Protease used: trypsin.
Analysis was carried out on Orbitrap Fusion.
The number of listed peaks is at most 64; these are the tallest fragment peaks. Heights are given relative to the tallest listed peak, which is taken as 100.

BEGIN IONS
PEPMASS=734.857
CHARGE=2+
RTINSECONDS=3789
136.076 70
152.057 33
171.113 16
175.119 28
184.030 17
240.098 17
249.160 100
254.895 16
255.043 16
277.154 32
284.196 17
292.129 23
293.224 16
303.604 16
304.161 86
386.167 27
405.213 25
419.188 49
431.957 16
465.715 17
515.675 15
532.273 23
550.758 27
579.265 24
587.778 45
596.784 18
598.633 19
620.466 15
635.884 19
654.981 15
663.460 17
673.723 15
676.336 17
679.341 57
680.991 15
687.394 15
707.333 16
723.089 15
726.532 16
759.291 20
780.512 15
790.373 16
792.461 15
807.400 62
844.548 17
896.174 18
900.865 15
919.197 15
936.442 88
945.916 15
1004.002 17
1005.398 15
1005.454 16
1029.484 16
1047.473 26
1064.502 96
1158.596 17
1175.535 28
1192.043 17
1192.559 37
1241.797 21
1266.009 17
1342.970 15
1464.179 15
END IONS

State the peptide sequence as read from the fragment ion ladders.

Given a precursor m/z of 734.857 and a charge of 2+, the neutral mass equals 1467.699 Da.

y ions read from the C-terminal end; the starting point is water plus a proton (19.018):
y1 175.119: +156.101 = R
y2 304.161: +129.042 = E
y3 419.188: +115.027 = D
y4 532.273: +113.085 = L/I
y5 679.341: +147.068 = F
y6 807.400: +128.059 = Q
y7 936.442: +129.042 = E
y8 1064.502: +128.060 = Q
y9 1192.559: +128.057 = Q
How far from the last y ion to MH+? 276.15 = a gap that fits L/I + Y (order open)

b ladder (N-terminus first), start = proton (1.007):
b2 277.154: +276.147 = a gap that fits L/I + Y (order open)
b3 405.213: +128.059 = Q
b? 790.373: +385.160 = an unassigned stretch

These singly charged ions give only part of the sequence: [276.147]QQEQFLDER. Each L may be isoleucine.

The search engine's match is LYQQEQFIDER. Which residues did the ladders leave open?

Gap 276.147 -> LY (276.147)
Its calculated mass is 1467.699 Da, and the precursor gives 1467.699.

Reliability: 99%
Peak annotations: imm Y 136.076, y1+ 175.119, a2+ 249.160, b2+ 277.154, int(YQ) 292.129, y2+ 304.161, int(QQE) 386.167, b3+ 405.213, y3+ 419.188, y4+ 532.273, y9-H2O++ 587.778, y9++ 596.784, y5+ 679.341, b6+ 790.373, y6+ 807.400, y7+ 936.442, y8-NH3+ 1047.473, y8+ 1064.502, y9-NH3+ 1175.535, y9+ 1192.559